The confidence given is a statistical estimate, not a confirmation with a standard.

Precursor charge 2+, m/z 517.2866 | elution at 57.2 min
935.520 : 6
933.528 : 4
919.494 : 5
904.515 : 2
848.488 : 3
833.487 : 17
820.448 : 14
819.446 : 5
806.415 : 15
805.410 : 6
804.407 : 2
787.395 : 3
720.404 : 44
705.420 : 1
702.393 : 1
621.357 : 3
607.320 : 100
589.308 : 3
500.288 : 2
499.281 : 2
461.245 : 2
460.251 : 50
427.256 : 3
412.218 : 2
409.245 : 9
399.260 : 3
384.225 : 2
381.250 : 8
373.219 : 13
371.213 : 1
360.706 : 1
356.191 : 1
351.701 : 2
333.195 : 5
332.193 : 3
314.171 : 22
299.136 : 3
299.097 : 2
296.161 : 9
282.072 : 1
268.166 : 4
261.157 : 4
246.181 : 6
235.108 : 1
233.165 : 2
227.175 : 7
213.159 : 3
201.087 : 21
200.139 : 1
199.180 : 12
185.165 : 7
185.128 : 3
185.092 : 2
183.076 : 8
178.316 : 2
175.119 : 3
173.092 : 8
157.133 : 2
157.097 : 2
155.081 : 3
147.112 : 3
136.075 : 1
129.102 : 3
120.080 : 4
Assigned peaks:
175.119  y1
373.219  y3
460.251  y4
607.320  y5
720.404  y6
360.706  y6++
833.487  y7
201.087  b2
314.171  b3
427.256  b4
356.191  y3-NH3
589.308  y5-H2O
702.393  y6-H2O
351.701  y6-H2O++
183.076  b2-H2O
296.161  b3-H2O
409.245  b4-H2O
173.092  a2
399.260  a4
157.097  internal-SP-CO
157.133  internal-AL-CO
185.092  internal-SP
185.128  internal-AL
199.180  internal-LL-CO
227.175  internal-LL
233.165  internal-LF-CO
235.108  internal-FS
261.157  internal-LF
120.080  immonium F
First choice: EALLFSPTR
P(correct): 0.99
Elemental formula: C47H76N12O14 | Error: -1.7 ppm | Explained intensity: 72% | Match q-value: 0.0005 | Neutral mass: 1032.559 Da | Order taken from the database: E1-A2, P7-T8

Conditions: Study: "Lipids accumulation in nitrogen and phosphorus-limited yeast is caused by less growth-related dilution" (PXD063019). Species listed for the study: Yarrowia lipolytica and Rhodotorula toruloides. Sample details: strain: IFO0880; material: cells; method: label-free data-dependent acquisition, Orbitrap Fusion Lumos. Peptides were produced with trypsin as the protease. The fragments were produced by HCD.